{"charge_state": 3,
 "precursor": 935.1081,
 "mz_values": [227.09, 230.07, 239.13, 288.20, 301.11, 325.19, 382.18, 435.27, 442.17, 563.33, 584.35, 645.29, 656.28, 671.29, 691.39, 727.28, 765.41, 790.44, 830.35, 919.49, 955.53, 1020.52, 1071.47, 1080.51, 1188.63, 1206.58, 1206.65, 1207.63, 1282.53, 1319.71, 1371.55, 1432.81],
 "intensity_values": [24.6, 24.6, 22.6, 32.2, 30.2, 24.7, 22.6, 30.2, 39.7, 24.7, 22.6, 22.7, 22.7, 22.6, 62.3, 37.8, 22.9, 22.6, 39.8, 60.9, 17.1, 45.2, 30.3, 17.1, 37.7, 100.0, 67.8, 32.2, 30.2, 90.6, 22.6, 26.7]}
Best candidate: NDAPEEAGEGC[Carbamidomethyl]VAAILGETEVQQFLR (90%)
PTMs: carbamidomethylation on C11 | Elemental formula: C118H187N33O44S | Calculated monoisotopic mass: 2802.3130 Da | Intensity explained: 39% | Backbone bonds with an ion: 10 of 25 | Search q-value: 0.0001 | Protein: Transmembrane and coiled-coil domain-containing protein 6 (TMCO6, Q96DC7) | Location: 47-72 | Measured neutral mass: 2802.302 Da
Matched peaks: y11 (1319.71); y5 (691.39); y7 (919.49); b7 (727.28); y2 (288.20); b3 (301.11); y3 (435.27); b13-18 (1282.53); y4 (563.33); b2 (230.07); b14 (1371.55)

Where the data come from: Sampled organism(s): Homo sapiens. Sample conditions: strain: induced pluripotent stem cell line 606A1, passage 46; material: cell lysate. Digestion protease: trypsin. Data acquired on TripleTOF 5600.